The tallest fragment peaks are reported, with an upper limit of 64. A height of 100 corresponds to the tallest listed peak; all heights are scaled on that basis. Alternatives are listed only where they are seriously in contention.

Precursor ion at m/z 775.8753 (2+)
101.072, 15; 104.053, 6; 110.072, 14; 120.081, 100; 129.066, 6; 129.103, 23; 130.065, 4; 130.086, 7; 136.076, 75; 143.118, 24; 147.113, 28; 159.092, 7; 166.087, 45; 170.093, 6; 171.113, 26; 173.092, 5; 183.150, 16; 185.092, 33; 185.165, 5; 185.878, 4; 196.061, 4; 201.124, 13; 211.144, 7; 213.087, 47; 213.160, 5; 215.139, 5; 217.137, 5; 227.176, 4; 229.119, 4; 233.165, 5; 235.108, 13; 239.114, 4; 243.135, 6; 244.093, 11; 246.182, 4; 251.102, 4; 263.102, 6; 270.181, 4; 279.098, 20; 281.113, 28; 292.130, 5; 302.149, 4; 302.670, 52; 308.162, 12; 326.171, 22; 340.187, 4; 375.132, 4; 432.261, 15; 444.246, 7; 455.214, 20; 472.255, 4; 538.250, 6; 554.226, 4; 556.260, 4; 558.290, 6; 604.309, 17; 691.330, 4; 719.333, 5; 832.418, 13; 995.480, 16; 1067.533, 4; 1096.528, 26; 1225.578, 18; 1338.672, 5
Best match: DPIETYIDGDWVK (confidence 99%)
PTMs: none; Molecular formula: C71H103N15O24; Mass error: +3.9 ppm; Intensity explained: 50%; Backbone bonds with an ion: 10 of 12; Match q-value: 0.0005; Precursor neutral mass: 1549.736 Da; Residues whose order the peaks leave open: D1-P2, G9-D10
Peak identities:
y1-18 129.103
y1-17 130.086
immonium Y 136.076
y1 147.113
immonium W 159.092
int PI-28 183.150
a2 185.092
int ID-28 201.124
int PI 211.144
b2 213.087
int IE-28 215.139
int ID 229.119
int IE 243.135
y2 246.182
b3-18 308.162
b3 326.171
int PIE 340.187
y3 432.261
b4 455.214
b5-18 538.250
b5 556.260
y5 604.309
a6 691.330
b6 719.333
b7 832.418
y8 995.480
y9 1096.528
y10 1225.578
y11 1338.672

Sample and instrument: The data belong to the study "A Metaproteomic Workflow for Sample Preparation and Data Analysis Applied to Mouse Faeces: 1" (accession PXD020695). Protease for the digest: trypsin. The measurements used Q Exactive HF as the mass spectrometer and HCD for fragmentation.